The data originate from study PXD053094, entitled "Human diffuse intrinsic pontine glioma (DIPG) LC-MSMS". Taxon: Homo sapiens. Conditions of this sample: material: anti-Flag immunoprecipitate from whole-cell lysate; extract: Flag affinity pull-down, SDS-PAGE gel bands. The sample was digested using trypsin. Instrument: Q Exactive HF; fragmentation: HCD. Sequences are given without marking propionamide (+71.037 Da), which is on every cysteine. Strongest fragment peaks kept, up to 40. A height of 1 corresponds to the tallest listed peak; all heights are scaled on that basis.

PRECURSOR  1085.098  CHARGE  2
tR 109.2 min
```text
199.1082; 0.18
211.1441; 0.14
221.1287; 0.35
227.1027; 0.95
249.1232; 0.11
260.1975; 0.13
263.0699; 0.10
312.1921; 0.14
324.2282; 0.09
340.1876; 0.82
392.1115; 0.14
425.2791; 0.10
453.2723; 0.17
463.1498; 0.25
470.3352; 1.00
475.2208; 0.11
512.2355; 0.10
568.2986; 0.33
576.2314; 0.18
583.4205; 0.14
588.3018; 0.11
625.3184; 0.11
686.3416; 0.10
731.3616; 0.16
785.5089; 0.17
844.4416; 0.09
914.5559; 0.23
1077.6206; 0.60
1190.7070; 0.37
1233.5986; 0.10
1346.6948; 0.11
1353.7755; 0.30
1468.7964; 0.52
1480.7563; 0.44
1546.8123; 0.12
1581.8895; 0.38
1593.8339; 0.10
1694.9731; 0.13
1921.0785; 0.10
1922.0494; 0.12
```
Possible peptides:
#1 TFPEIIDYLYETTLPLLK: 0.99
Chemical formula: C105H161N19O30 | Explained intensity: 79% | Protein: Transcription termination factor 1 (TTF1, Q15361) | Taxon: Homo sapiens | Observed mass: 2168.181 Da | Residues whose order the peaks leave open: T1-F2, P3-E4, P15-L16, L17-K18
Ion assignments: internal-PE-CO 199.1082, internal-LP 211.1441, a2 221.1287, internal-PE 227.1027, b2 249.1232, y2 260.1975, internal-TLP 312.1921, internal-LPL 324.2282, internal-PEI 340.1876, internal-TLPL 425.2791, internal-PEII 453.2723, y4 470.3352, b4 475.2208, internal-PEIID 568.2986, y5 583.4205, b5 588.3018, internal-PEIIDY 731.3616, y7 785.5089, y8 914.5559, y9 1077.6206, y10 1190.7070, y11 1353.7755, y12 1468.7964, y13 1581.8895, y14 1694.9731, y16 1921.0785